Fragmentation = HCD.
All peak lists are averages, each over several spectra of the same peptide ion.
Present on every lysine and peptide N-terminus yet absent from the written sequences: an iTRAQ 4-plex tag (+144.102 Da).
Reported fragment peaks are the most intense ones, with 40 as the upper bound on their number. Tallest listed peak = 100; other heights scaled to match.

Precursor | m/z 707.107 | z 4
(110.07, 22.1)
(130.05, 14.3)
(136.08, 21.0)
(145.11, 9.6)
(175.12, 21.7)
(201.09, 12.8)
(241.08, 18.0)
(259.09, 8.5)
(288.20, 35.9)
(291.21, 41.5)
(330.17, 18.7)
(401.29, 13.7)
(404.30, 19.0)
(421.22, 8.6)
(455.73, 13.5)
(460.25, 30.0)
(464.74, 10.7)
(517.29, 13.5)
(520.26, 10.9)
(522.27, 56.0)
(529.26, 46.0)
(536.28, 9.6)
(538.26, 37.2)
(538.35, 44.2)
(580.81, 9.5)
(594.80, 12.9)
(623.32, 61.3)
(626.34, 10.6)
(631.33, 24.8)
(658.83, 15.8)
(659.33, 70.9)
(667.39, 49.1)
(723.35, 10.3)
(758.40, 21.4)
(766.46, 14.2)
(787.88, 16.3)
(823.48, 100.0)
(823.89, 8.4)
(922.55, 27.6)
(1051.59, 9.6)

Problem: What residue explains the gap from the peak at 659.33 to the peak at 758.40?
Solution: The gap comes to 99.07. The residue that fits is valine (V), residue mass 99.07.

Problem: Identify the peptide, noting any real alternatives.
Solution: TFEHVTSEIGAEEAEEVGVEHLLR
Reliability: 0.99

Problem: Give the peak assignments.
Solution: Imm-H 110.07, tag ion 145.11, y1 175.12, internal-AE 201.09, internal-EE-H2O 241.08, internal-EE 259.09, y2 288.20, b4++ 330.17, y3 401.29, b6-H2O++ 421.22, b7-H2O++ 464.74, y9-H2O++ 517.29, b3 522.27, b8-H2O++ 529.26, b8++ 538.26, y4 538.35, b9++ 594.80, b10++ 623.32, y11++ 626.34, a4 631.33, b11++ 658.83, b4 659.33, y5 667.39, b12++ 723.35, b5 758.40, y6 766.46, b13++ 787.88, y7 823.48, y8 922.55, y9 1051.59

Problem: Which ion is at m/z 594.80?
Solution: m/z 594.80, ion b9++, the first 9 residues (TFEHVTSEI), charge 2+.

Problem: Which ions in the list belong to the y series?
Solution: y1, y2, y3, y4, y5, y6, y7, y8, y9 and y11.

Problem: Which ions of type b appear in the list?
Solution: b3, b4, b5, b8, b9, b10, b11, b12 and b13.